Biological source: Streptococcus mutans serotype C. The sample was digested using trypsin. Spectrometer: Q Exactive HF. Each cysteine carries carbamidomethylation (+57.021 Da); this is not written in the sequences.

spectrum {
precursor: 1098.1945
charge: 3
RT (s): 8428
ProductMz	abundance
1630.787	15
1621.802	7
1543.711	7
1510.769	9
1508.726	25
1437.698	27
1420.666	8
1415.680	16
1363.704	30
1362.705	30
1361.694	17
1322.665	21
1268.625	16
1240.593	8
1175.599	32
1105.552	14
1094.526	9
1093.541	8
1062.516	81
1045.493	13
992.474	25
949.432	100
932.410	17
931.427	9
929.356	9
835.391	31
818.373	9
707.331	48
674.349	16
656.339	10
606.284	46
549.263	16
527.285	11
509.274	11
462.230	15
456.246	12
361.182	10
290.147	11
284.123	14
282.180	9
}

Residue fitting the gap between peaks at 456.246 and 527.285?
It works out to 71.039, which fits alanine (A) (residue mass 71.037).

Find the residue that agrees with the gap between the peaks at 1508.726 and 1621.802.
With a residue mass of 113.084, leucine or isoleucine (L/I) matches the gap of 113.076.

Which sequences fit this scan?
GTSPIAFQQYFSSEQLADFLLNQTGSTADR (confident, 99%)

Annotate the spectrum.
282.18: internal PIA, 290.15: y2, 361.18: y3, 456.25: b5, 462.23: y4, 509.27: b6-H2O, 527.29: b6, 549.26: y5, 606.28: y6, 656.34: b7-H2O, 674.35: b7, 707.33: y7, 818.37: y8-NH3, 835.39: y8, 931.43: y9-H2O, 932.41: y9-NH3, 949.43: y9, 1045.49: y10-NH3, 1062.52: y10, 1093.54: b10, 1175.60: y11, 1240.59: b11, 1322.67: y12, 1420.67: y13-NH3, 1437.70: y13, 1508.73: y14, 1543.71: b14, 1621.80: y15